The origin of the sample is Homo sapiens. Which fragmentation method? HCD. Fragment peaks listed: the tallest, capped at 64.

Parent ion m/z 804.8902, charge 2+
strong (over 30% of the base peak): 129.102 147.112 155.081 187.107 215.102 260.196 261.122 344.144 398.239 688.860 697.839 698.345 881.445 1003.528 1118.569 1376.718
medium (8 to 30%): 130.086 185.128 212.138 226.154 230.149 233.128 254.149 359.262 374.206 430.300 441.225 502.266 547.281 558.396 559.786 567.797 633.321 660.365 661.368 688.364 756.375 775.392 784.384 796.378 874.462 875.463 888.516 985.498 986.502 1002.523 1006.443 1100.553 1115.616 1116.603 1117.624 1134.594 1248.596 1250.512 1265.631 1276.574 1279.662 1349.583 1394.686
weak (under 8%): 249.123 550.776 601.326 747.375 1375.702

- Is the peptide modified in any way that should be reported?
  Yes, specifically deamidation on N1.

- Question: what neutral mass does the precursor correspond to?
  1607.766 Da, i.e. (m/z − 1.00728) × 2.

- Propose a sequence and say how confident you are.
  N(+0.98)VEFDDSQDKAVLK
Match confidence: near certain

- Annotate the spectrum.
  y1-H2O at 129.102; y1-NH3 at 130.086; y1 at 147.112; a2 at 187.107; b2 at 215.102; y2 at 260.196; b3 at 344.144; y3 at 359.262; y4 at 430.300; y10-H2O²⁺ at 550.776; y5 at 558.396; y10²⁺ at 559.786; y11²⁺ at 633.321; y12²⁺ at 697.839; y12²⁺ 13C at 698.345; y13²⁺ at 747.375; precursor-NH3²⁺ at 796.378; y8 at 888.516; y9-NH3 at 986.502; y10-H2O at 1100.553; y10 at 1118.569; y11-NH3 at 1248.596; b11 at 1250.512; y11 at 1265.631; b12 at 1349.583; y12 at 1394.686